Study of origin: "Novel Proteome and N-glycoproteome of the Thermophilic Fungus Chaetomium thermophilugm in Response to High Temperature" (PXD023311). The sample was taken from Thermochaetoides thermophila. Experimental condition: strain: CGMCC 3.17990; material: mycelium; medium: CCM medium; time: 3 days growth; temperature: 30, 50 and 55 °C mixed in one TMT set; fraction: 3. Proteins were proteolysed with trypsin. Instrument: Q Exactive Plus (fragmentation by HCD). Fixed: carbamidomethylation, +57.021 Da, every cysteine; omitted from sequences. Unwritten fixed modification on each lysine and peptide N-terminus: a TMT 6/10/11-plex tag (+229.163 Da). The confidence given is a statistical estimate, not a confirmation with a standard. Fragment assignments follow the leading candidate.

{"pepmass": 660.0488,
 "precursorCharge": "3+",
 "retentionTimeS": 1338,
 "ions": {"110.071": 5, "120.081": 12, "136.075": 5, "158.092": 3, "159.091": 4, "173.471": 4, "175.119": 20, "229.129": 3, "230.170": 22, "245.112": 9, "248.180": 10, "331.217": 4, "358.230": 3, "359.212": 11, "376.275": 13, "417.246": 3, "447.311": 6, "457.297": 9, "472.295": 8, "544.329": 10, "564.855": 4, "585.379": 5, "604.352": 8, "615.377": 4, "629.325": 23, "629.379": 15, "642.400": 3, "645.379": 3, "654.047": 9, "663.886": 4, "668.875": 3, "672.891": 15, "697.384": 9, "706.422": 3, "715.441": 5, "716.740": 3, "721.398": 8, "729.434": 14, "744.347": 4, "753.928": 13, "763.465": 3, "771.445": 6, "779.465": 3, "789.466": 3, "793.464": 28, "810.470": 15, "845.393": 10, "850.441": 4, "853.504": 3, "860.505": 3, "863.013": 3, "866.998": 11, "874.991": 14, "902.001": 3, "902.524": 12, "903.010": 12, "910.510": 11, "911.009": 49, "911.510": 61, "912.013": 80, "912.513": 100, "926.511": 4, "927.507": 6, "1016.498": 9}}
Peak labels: 120.08 is imm(F) | 158.09 is y1-NH3 | 175.12 is y1 | 229.13 is y2-NH3 | 230.17 is whole tag | 331.22 is a1 | 359.21 is b1 | 472.30 is b2 | 544.33 is internal GEK | 564.86 is b6++ | 585.38 is b3 | 604.35 is y8++ | 629.38 is b7++ | 642.40 is b4 | 654.05 is precursor-H2O+++ | 663.89 is b8-H2O++ | 668.88 is y9++ | 672.89 is b8++ | 697.38 is y10++ | 721.40 is y6 | 729.43 is b9++ | 753.93 is y11++ | 771.45 is b5 | 793.46 is b10++ | 810.47 is y12++ | 850.44 is y7 | 867.00 is b11++ | 902.52 is b12++
Rank 1: EILGEKESIQFAR
Certainty: 99%
Theoretical neutral mass: 1977.1301 Da
Precursor error: -2.8 ppm
Matched intensity: 36%
Cleavages seen: 12 of 12
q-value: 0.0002